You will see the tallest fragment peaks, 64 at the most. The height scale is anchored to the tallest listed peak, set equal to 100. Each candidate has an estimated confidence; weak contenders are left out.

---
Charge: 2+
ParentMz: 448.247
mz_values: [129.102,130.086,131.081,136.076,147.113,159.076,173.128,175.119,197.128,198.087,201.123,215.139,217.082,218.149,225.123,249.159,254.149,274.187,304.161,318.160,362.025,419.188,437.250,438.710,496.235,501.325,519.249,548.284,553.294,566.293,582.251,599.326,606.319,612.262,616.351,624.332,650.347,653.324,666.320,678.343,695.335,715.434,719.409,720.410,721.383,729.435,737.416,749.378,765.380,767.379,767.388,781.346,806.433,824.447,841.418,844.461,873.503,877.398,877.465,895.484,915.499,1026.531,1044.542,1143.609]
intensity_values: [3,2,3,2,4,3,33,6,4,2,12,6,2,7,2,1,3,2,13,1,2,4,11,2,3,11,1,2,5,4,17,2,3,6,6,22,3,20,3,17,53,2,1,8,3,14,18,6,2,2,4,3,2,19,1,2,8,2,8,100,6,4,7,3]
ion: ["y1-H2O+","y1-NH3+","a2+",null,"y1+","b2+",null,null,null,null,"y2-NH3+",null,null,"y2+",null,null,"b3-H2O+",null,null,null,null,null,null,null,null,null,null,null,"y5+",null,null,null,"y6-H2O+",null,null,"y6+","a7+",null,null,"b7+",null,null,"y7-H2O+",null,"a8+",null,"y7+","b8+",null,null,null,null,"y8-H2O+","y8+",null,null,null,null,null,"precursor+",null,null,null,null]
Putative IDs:
- ASIAALEAK with a sodium ion in place of a proton (+21.982 Da); the site is not settled - 0.90
Protein match: Myosin-9 (Myh9, Q8VDD5); Residues: 1807-1815; Species: Mus musculus

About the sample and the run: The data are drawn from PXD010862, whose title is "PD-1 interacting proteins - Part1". This one is from Mus musculus. The sample: material: CD4+ effector T cells; extract: Strep-Tactin affinity purification of PD-1 complexes. The proteins were cleaved with trypsin. Spectrometer: Orbitrap Fusion Lumos. Processing: isotope clusters collapsed and converted to charge 1; other peaks left as measured.